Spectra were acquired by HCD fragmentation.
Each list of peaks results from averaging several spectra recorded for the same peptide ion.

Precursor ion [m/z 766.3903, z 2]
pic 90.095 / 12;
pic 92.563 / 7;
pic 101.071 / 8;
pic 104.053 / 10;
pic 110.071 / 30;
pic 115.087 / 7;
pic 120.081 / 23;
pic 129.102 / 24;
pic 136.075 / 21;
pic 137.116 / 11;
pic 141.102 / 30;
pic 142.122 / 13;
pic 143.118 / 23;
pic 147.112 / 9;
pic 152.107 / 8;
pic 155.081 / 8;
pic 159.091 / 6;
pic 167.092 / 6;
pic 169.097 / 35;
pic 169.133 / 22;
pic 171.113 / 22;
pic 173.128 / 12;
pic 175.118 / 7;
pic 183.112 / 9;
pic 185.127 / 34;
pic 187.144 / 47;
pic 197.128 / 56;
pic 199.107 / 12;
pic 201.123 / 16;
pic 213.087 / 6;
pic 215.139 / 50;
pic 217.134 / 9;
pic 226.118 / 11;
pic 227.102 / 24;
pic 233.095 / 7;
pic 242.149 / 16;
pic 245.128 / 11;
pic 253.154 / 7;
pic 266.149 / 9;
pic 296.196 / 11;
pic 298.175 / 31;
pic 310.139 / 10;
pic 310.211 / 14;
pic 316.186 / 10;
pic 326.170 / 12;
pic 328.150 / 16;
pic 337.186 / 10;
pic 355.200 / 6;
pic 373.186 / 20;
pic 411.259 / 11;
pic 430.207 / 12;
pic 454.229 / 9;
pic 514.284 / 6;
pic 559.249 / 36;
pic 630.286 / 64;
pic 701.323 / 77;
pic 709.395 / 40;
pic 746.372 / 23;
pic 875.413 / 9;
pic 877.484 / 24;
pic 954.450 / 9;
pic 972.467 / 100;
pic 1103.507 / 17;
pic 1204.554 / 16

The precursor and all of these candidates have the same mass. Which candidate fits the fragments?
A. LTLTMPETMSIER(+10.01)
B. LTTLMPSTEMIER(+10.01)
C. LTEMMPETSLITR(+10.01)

LTLTMPETMSIER(+10.01), candidate A. Totals of matched b and y ions: 8 for A, 6 for B and 2 for C.

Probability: 0.99
Fragment annotation:
m/z 104.053: imm. M
m/z 185.127: y1
m/z 187.144: a2
m/z 197.128: b2-H2O
m/z 215.139: b2
m/z 298.175: int(TLT-H2O)
m/z 310.139: int(PET-H2O)
m/z 310.211: b3-H2O
m/z 316.186: int(TLT)
m/z 328.150: int(PET)
m/z 411.259: b4-H2O
m/z 514.284: y4
m/z 746.372: y6
m/z 875.413: y7
m/z 954.450: y8-H2O
m/z 972.467: y8
m/z 1103.507: y9
m/z 1204.554: y10